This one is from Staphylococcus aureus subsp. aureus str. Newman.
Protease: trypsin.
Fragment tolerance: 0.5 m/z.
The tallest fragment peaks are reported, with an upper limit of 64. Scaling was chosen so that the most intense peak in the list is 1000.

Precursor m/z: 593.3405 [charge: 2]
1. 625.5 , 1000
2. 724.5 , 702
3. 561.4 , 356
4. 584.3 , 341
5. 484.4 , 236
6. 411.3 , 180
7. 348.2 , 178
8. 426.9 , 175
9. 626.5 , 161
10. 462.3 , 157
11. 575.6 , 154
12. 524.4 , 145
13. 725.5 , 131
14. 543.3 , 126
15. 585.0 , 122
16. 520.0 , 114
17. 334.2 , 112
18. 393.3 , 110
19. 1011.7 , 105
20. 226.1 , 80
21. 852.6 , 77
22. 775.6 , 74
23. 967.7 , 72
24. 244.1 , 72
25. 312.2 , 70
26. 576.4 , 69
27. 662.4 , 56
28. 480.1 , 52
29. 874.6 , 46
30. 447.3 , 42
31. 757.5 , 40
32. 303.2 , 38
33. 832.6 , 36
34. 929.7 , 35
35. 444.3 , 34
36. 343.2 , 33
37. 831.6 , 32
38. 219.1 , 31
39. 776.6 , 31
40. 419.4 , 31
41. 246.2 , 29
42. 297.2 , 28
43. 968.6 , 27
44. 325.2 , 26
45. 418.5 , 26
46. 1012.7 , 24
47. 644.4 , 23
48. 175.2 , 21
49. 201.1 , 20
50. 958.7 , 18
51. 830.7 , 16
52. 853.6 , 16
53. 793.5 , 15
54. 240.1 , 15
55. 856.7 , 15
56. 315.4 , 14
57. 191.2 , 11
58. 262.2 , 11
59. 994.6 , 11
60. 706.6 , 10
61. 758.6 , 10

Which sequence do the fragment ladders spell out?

Precursor: m/z 593.3405; charge: 2+; neutral mass: 1184.666 Da.

y ions read from the C-terminal end; the starting point is water plus a proton (19.018):
y1 175.2: +156.2 = R
y2 312.2: +137.0 = H
y3 411.3: +99.1 = V
y4 524.4: +113.1 = L/I
y5 625.5: +101.1 = T
y6 724.5: +99.0 = V
y7 852.6: +128.1 = K/Q
y8 967.7: +115.1 = D
From the last y ion to the intact peptide (MH+): 218.0 = a gap that may be A + F, or A + M(+15.99), or M + S (this step gives no order)

b series, reading in from the N-terminus, initial value a proton (1.007):
b2 219.1: +218.1 = a gap that may be A + F, or A + M(+15.99), or M + S (this step gives no order)
b3 334.2: +115.1 = D
b4 462.3: +128.1 = K/Q
b5 561.4: +99.1 = V
b6 662.4: +101.0 = T
b7 775.6: +113.2 = L/I
b8 874.6: +99.0 = V
b9 1011.7: +137.1 = H
From the final b ion to the whole peptide (MH+ minus water): 156.0 = R

Combined: [gap 218.1]D(K/Q)VTLVHR. These steps give only the mass of each gap. L is written for L/I.

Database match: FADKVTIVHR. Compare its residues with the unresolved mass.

218.1: FA, 218.106 by calculation
The peptide's calculated mass is 1184.667 Da.

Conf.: 99%
Peak assignments:
- 175.2: y(1)
- 201.1: b(2)-H2O
- 219.1: b(2)
- 312.2: y(2)
- 334.2: b(3)
- 393.3: y(3)-H2O
- 411.3: y(3)
- 426.9: y(7) 2+
- 444.3: b(4)-H2O
- 462.3: b(4)
- 484.4: y(8) 2+
- 520.0: y(9) 2+
- 524.4: y(4)
- 543.3: b(5)-H2O
- 561.4: b(5)
- 584.3: precursor-H2O 2+
- 625.5: y(5)
- 626.5: y(5) iso1
- 644.4: b(6)-H2O
- 662.4: b(6)
- 724.5: y(6)
- 725.5: y(6) iso1
- 757.5: b(7)-H2O
- 775.6: b(7)
- 776.6: b(7) iso1
- 852.6: y(7)
- 853.6: y(7) iso1
- 874.6: b(8)
- 967.7: y(8)
- 968.6: y(8) iso1
- 994.6: b(9)-NH3
- 1011.7: b(9)
- 1012.7: b(9) iso1